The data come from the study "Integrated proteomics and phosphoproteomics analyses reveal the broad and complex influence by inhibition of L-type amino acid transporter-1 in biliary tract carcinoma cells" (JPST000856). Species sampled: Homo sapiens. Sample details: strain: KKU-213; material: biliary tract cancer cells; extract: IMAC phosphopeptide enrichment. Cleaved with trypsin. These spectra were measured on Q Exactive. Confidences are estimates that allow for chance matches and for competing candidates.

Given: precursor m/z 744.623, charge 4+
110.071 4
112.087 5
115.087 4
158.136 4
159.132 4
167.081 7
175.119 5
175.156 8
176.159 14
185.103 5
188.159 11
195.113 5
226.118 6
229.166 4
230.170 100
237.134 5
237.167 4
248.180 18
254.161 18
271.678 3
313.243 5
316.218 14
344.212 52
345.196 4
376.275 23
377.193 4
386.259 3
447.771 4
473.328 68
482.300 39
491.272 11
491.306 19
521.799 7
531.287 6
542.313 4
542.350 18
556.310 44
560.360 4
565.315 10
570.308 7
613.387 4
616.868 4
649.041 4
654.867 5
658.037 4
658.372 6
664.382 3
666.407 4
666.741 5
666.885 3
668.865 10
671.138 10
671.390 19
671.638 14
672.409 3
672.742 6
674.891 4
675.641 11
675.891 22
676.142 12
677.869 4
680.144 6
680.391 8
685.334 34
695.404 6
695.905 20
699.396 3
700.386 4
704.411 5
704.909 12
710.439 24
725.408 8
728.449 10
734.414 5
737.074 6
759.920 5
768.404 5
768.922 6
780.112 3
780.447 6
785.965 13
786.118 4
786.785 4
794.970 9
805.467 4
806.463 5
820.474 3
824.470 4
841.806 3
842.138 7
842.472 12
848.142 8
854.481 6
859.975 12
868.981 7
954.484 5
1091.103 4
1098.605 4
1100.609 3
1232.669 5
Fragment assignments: nothing assigned
Suggested sequence: not identified
Measured neutral mass: 2974.463 Da